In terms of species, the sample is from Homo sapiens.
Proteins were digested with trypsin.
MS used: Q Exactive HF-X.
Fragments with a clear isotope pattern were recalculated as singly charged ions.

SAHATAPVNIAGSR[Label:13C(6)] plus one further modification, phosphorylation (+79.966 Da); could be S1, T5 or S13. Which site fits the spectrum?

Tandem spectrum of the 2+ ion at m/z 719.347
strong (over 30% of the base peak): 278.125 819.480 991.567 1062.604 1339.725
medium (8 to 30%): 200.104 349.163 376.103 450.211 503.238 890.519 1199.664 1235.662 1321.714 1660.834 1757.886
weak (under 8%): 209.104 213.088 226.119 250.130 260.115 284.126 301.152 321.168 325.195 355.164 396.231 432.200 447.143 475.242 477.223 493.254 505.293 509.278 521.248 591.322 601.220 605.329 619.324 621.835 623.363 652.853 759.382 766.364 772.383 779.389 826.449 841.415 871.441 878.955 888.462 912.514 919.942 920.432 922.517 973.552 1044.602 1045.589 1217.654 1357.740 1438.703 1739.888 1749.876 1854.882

A fit to y10 at 991.567, y11 at 1062.604 and y12 at 1199.664 is obtained with S1 and not with T5. A modification at S1 accounts for y8 at 819.480, y10 at 991.567 and y11 at 1062.604, whereas one at S13 does not. Site = S1; peptide = S[Phospho]AHATAPVNIAGSR[Label:13C(6)].

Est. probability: 0.99
Annotation: 325.20 (y3) | 396.23 (y4) | 623.36 (y6) | 819.48 (y8) | 890.52 (y9) | 991.57 (y10) | 1062.60 (y11) | 1199.66 (y12) | 376.10 (b3) | 447.14 (b4) | 973.55 (y10-H2O) | 1044.60 (y11-H2O) | 278.13 (b3-H3PO4) | 349.16 (b4-H3PO4) | 450.21 (b5-H3PO4) | 521.25 (b6-H3PO4) | 601.22 (b6-H2O) | 209.10 (int(AH))